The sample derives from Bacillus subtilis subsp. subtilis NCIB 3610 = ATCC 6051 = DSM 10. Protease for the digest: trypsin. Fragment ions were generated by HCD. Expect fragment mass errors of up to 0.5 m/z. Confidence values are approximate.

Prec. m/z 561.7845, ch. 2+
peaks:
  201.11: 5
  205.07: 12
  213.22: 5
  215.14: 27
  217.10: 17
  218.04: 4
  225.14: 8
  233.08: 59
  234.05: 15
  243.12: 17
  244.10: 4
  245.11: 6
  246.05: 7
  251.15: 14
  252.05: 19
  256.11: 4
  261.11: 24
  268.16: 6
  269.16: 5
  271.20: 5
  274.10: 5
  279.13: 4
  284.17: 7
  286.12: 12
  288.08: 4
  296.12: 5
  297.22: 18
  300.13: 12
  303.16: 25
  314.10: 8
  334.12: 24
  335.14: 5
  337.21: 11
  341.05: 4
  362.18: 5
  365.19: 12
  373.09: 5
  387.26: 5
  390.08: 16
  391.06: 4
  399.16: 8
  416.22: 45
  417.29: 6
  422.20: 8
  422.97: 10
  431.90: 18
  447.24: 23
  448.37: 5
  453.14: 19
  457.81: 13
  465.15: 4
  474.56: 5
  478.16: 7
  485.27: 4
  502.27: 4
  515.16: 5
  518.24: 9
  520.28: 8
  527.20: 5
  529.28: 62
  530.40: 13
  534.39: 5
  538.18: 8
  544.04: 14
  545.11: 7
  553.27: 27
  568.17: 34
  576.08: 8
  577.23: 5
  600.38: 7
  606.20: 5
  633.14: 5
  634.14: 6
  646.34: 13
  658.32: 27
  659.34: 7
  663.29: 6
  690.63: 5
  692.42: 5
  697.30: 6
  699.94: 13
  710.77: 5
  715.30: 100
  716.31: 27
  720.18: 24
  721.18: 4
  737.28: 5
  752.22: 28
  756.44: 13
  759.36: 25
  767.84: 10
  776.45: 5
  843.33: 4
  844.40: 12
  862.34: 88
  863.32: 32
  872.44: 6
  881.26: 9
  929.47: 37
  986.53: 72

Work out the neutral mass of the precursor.
1121.554 Da, which is the difference m/z − 1.00728 multiplied by 2.

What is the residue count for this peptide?
9 residues long.

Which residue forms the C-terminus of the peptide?
That is arginine (R).

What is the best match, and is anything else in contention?
EMFGELLQR (prob. 99%)

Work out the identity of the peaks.
y2 at 303.16, y3 at 416.22, y4 at 529.28, y5 at 658.32, y6 at 715.30, y7 at 862.34, y7²⁺ at 431.90, b2 at 261.11, b4 at 465.15, y2-NH3 at 286.12, y3-NH3 at 399.16, y6-H2O at 697.30, y7-H2O at 844.40, b3-H2O at 390.08, b5-H2O at 576.08, a2 at 233.08, b3-H2O M+1 at 391.06, y3 M+1 at 417.29, y4 M+1 at 530.40, y5 M+1 at 659.34, y6 M+1 at 716.31, y7 M+1 at 863.32

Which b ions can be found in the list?
b2 and b4.